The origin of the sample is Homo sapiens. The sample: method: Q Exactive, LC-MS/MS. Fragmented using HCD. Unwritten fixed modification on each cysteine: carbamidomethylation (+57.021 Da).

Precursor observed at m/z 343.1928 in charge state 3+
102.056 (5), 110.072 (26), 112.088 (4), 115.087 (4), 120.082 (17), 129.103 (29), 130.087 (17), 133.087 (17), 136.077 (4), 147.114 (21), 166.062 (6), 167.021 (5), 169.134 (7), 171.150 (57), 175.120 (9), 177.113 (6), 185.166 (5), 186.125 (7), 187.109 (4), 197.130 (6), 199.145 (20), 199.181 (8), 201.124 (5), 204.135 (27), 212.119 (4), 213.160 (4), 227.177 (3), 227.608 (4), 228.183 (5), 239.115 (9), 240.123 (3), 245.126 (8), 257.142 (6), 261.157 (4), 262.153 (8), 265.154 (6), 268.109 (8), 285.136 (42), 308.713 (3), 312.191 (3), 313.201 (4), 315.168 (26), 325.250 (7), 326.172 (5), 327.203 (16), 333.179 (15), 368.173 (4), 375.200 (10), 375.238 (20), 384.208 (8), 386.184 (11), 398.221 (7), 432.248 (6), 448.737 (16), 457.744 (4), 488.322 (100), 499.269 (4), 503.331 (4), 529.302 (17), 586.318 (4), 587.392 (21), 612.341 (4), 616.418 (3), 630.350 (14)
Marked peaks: 102.06 (immonium E), 110.07 (immonium H), 120.08 (immonium F), 129.10 (y(1)-H2O), 130.09 (y(1)-NH3), 147.11 (y(1)), 186.13 (y(2)-H2O), 187.11 (y(2)-NH3), 204.14 (y(2)), 265.15 (y(5)++), 315.17 (y(3)-H2O), 326.17 (internal-PVE), 333.18 (y(3)), 368.17 (internal-FHT-H2O), 375.20 (y(7)-H2O++), 384.21 (y(7)++), 386.18 (internal-FHT), 398.22 (b(3)), 432.25 (y(4)), 448.74 (y(8)-H2O++), 457.74 (y(8)++), 499.27 (b(4)), 529.30 (y(5)), 612.34 (y(6)-H2O), 630.35 (y(6))
Best candidate: LFHTPVEGK
Confidence: almost certain, 99%
Modifications: none | Explained intensity: 40% | From protein: GrpE protein homolog 1, mitochondrial (GRPEL1, Q9HAV7) | Protein positions: 178-186 | Organism: Homo sapiens | Residues whose order the peaks leave open: none